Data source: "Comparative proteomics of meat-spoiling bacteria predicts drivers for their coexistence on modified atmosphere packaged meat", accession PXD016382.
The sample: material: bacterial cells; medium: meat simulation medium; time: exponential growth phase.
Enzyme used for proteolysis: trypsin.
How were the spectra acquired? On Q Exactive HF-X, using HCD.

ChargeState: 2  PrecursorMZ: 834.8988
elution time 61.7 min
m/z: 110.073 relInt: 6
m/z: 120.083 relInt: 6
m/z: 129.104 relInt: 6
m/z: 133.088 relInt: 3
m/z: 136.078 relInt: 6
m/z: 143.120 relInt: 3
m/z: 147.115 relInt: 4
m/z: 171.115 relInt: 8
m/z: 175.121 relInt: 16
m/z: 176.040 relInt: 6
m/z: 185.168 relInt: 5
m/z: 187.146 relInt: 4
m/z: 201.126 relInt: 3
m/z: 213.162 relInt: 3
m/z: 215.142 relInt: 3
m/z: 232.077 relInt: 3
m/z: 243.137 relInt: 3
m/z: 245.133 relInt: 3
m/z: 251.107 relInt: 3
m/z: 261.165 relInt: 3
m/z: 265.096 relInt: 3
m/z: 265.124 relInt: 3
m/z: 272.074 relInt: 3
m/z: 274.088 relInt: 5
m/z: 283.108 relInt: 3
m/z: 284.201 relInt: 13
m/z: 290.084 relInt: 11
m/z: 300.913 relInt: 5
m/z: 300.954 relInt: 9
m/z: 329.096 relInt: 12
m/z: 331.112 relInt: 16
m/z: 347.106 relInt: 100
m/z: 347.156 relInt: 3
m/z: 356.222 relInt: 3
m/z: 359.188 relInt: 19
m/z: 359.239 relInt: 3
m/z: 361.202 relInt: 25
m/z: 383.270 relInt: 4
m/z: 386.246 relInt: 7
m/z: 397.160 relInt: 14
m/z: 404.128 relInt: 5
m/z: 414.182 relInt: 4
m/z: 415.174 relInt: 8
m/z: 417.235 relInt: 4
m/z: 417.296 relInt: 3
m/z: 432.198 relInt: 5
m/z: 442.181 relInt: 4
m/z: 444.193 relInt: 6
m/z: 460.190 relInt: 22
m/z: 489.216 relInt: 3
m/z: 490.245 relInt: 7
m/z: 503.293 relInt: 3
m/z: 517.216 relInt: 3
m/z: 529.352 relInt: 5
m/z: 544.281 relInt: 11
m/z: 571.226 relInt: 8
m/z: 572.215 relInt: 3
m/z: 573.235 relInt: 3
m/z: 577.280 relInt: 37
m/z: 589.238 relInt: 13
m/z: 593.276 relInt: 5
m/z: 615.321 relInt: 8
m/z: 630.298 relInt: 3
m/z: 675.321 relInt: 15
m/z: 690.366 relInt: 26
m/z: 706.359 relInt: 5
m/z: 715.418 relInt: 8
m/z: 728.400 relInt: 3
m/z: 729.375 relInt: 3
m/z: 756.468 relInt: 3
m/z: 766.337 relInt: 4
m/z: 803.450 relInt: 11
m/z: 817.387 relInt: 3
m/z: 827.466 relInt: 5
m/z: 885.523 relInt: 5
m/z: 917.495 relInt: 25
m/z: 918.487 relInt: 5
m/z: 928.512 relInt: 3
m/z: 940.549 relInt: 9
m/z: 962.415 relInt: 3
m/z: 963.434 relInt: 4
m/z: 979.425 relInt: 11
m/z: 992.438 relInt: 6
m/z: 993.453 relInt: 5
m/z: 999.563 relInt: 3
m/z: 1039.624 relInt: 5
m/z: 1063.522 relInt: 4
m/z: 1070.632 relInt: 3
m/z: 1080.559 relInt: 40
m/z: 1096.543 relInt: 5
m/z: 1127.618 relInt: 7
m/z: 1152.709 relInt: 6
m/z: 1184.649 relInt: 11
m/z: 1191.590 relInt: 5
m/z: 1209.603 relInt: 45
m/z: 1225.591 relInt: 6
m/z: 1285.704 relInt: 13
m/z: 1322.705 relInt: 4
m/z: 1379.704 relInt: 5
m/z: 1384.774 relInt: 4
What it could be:
  (+27.99)-M(+15.99)NGLEYNIISEWR: 0.90
Mods: formylation on the N-terminus and oxidation on M1 | Molecular formula: C73H109N19O24S | Precursor mass error: +13.0 ppm | Explained intensity: 55% | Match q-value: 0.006 | Neutral mass: 1667.783 Da | Residues whose order the peaks leave open: none
Peak identities:
ion	m/z
immonium Y	136.078
GL-CO internal	143.120
GL internal	171.115
y1	175.121
b1	176.040
IS internal	201.126
LE-CO internal	215.142
LE internal	243.137
b2-H2O	272.074
b3-CH4SO	283.108
b2	290.084
b3-H2O	329.096
b3	347.106
y2	361.202
a4	432.198
b4-H2O	442.181
b4	460.190
y3	490.245
b5-H2O	571.226
b5-NH3	572.215
y4	577.280
b5	589.238
y5	690.366
y6	803.450
y7	917.495
b8	979.425
y8	1080.559
y9-H2O	1191.590
y9	1209.603
y11	1379.704